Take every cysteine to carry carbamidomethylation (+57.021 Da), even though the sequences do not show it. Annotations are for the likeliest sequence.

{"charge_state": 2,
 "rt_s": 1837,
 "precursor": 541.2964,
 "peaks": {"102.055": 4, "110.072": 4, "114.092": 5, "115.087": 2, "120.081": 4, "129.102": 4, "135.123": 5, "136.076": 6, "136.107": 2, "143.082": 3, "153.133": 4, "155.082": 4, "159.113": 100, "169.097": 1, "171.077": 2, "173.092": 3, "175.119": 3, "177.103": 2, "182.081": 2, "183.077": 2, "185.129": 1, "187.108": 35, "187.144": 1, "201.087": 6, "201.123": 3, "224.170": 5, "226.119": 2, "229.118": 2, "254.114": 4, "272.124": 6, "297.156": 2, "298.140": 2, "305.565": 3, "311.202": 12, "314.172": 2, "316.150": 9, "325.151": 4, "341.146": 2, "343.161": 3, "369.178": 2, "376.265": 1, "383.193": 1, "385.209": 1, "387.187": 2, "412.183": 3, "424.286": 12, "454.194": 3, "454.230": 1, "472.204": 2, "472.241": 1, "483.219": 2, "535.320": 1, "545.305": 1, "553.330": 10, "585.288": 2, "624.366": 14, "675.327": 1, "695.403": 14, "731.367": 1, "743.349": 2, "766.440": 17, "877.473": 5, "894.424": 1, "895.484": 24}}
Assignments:
m/z 153.133: y(1) +K[Label:13C(6)]
m/z 224.170: y(2) +A
m/z 311.202: y(3) +S
m/z 424.286: y(4) +L
m/z 553.330: y(5) +E
m/z 624.366: y(6) +A
m/z 695.403: y(7) +A
m/z 766.440: y(8) +A
m/z 895.484: y(9) +E
m/z 187.108: b(2) +SV
m/z 316.150: b(3) +E
m/z 387.187: b(4) +A
m/z 135.123: y(1)-18
m/z 136.107: y(1)-17
m/z 535.320: y(5)-18
m/z 877.473: y(9)-18
m/z 169.097: b(2)-18
m/z 298.140: b(3)-18
m/z 369.178: b(4)-18
m/z 159.113: a(2)
m/z 115.087: internal AA-28
m/z 143.082: internal AA
m/z 173.092: internal EA-28
m/z 183.077: internal EA-18
m/z 201.087: internal EA
m/z 201.123: internal LS
m/z 229.118: internal VE
m/z 254.114: internal EAA-18
m/z 272.124: internal EAA
m/z 314.172: internal AEL
m/z 343.161: internal EAAA
m/z 385.209: internal AAEL
m/z 102.055: imm. E
Likeliest peptide: SVEAAAELSAK[Label:13C(6)] (firm)
Mods: a heavy SILAC label on K11
Calculated mass: 1080.5758 Da
Error: +2.2 ppm
Matched intensity: 81%
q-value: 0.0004
Protein: Parathymosin (Ptms, Q9D0J8)
Protein positions: 5-15
Measured neutral mass: 1080.578 Da

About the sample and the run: Sample species: Mus musculus. Recorded for this sample: treatment: pulsed SILAC heavy lysine diet. Cleaved with trypsin. The fragments were produced by HCD.